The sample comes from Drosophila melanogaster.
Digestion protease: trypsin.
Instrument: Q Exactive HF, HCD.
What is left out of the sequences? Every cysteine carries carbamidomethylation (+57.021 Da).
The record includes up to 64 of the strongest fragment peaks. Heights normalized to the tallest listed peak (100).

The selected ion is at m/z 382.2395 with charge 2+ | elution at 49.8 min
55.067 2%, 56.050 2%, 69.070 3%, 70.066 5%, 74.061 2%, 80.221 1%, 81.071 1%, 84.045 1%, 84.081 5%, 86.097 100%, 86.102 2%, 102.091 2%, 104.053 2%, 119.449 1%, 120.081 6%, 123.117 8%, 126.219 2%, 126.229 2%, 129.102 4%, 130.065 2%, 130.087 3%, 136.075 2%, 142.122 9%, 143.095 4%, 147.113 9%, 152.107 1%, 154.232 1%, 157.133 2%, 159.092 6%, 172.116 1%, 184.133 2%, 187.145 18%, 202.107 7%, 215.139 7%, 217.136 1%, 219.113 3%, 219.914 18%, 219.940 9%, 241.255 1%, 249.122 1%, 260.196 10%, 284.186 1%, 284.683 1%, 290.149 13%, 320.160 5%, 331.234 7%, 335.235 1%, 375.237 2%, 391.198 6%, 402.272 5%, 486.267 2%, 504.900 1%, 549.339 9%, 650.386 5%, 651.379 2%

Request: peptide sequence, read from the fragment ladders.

Since the precursor at m/z 382.2395 has charge 2+, its neutral mass is 762.464 Da.

From a start of water plus a proton (19.018), the y ions read from the C-terminal end:
y1 147.113: +128.095 = K
y2 260.196: +113.083 = L/I
y3 331.234: +71.038 = A
y4 402.272: +71.038 = A
y5 549.339: +147.067 = F
y6 650.386: +101.047 = T
Remaining mass between the last y ion and MH+: 113.09 = L/I

This spectrum was matched to ITFAALK, which has a computed mass of 762.464 Da. Caveat: nothing in these steps tells L from I.

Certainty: firm
Annotated peaks:
86.097	imm. L/I
187.145	a2
290.149	internal FAA
260.196	y2
549.339	y5
147.113	y1
331.234	y3
215.139	b2
391.198	internal TFAA
120.081	imm. F
320.160	internal TFA
402.272	y4
84.081	imm. K-NH3
650.386	y6
129.102	y1-H2O
130.087	y1-NH3
219.113	internal FA
74.061	imm. T
486.267	b5-H2O
249.122	internal TF